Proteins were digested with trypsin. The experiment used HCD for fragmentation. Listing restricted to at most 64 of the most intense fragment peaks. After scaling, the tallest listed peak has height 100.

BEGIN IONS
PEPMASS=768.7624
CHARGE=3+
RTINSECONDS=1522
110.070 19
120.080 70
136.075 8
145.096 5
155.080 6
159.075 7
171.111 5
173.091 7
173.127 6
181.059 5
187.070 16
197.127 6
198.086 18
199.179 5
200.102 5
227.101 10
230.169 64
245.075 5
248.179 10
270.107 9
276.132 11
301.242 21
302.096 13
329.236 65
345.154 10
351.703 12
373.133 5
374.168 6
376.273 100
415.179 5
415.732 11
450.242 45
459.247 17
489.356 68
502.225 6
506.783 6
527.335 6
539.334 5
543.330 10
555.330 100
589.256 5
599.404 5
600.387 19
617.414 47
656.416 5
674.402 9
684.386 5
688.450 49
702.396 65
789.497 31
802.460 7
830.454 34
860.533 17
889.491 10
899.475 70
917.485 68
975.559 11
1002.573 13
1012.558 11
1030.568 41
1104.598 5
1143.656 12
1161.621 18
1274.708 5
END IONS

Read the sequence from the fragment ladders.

A neutral mass of 2303.265 Da follows from the precursor at m/z 768.7624 with charge 3+.

y-ion ladder, read starting at the C-terminus, from H2O plus a proton (19.018):
y1 376.273: +357.255 = K(+229.16)
y2 489.356: +113.083 = L/I
y3 617.414: +128.058 = Q
y4 688.450: +71.036 = A
y5 789.497: +101.047 = T
y6 860.533: +71.036 = A
y7 975.559: +115.026 = D
y8 1104.598: +129.039 = E
y9 1161.621: +57.023 = G
y10 1274.708: +113.087 = L/I
Last y ion to MH+: 1029.56 = a stretch of undetermined residues

b ions read from the N-terminal end; the starting point is a proton (1.007):
b1 329.236: +328.229 = V with the terminal +229.16
b3 555.330: +226.094 = a gap (could be E + P, in either order)
b4 702.396: +147.066 = F
b5 830.454: +128.058 = Q
b6 917.485: +87.031 = S
b7 1030.568: +113.083 = L/I
b8 1143.656: +113.088 = L/I

Reading, N- to C-terminus: (tmt)-V(226.094 Da)FQSLLGEDATAQLK(tmt) (unresolved stretches are given as masses). Each L may be isoleucine.

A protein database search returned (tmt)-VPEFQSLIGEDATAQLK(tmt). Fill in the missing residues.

PE weighs 226.095, for the gap of 226.094.
Calculated mass 2303.278 Da; observed 2303.265 Da.

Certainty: 99%
Annotation: 120.080: immonium F; 145.096: int(AT-CO); 155.080: int(AT-H2O); 159.075: int(GE-CO); 171.111: int(IG); 173.091: int(AT); 187.070: int(GE); 200.102: int(AQ); 227.101: int(PE); 230.169: intact tag; 245.075: int(ED); 276.132: int(FQ); 301.242: a1; 302.096: int(GED); 329.236: b1; 373.133: int(GEDA); 374.168: int(PEF); 376.273: y1; 415.179: int(IGED); 489.356: y2; 502.225: int(PEFQ); 527.335: a3; 555.330: b3; 589.256: int(PEFQS); 599.404: y3-H2O; 600.387: y3-NH3; 617.414: y3; 674.402: a4; 684.386: b4-H2O; 688.450: y4; 702.396: b4; 789.497: y5; 802.460: a5; 830.454: b5; 860.533: y6; 889.491: a6; 899.475: b6-H2O; 917.485: b6; 975.559: y7; 1002.573: a7; 1012.558: b7-H2O; 1030.568: b7; 1104.598: y8; 1143.656: b8; 1161.621: y9; 1274.708: y10